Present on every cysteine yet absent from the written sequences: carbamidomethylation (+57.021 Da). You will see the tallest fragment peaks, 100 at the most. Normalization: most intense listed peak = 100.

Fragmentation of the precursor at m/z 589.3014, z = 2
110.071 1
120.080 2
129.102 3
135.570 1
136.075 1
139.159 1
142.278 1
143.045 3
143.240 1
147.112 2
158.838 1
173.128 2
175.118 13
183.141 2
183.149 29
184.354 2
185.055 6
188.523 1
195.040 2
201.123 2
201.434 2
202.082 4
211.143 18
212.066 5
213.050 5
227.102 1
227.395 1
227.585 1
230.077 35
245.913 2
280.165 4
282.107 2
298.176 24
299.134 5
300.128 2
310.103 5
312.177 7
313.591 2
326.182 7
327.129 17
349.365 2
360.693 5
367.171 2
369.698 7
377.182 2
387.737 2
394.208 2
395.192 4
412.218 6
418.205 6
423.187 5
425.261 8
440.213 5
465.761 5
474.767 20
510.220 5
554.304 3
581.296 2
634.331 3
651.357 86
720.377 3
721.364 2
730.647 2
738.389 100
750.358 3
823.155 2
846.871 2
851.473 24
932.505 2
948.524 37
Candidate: DNPLSPEIHR
Estimated confidence: very high, 99%
Modified residues: none
Molecular formula: C50H80N16O17
Calculated mass: 1176.5887 Da
Cleavages seen: 8 of 9
Source protein: PKD domain containing protein (Fjoh_0604, A5FMD4)
Organism: Flavobacterium johnsoniae
Measured neutral mass: 1176.588 Da
Order taken from the database: D1-N2
What each peak is: 110.07 -> Imm-H | 173.13 -> internal LS-CO | 175.12 -> y1 | 183.15 -> internal PL-CO | 201.12 -> internal LS | 202.08 -> a2 | 211.14 -> internal PL | 212.07 -> b2-H2O | 213.05 -> b2-NH3 | 227.10 -> internal PE | 230.08 -> b2 | 280.17 -> internal PLS-H2O | 298.18 -> internal PLS | 299.13 -> a3 | 310.10 -> b3-NH3 | 312.18 -> y2 | 326.18 -> y5++ | 327.13 -> b3 | 360.69 -> y6-H2O++ | 369.70 -> y6++ | 412.22 -> a4 | 423.19 -> b4-NH3 | 425.26 -> y3 | 440.21 -> b4 | 465.76 -> y8-H2O++ | 474.77 -> y8++ | 510.22 -> b5-NH3 | 554.30 -> y4 | 634.33 -> y5-NH3 | 651.36 -> y5 | 720.38 -> y6-H2O | 721.36 -> y6-NH3 | 738.39 -> y6 | 851.47 -> y7 | 948.52 -> y8

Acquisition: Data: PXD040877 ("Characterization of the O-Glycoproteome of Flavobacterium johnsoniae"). Sample from Flavobacterium johnsoniae UW101. Sample details: strain: UW101; extract: SDS-PAGE gel bands, trypsin digest. Cleaved with trypsin. MS used: Orbitrap Fusion Lumos.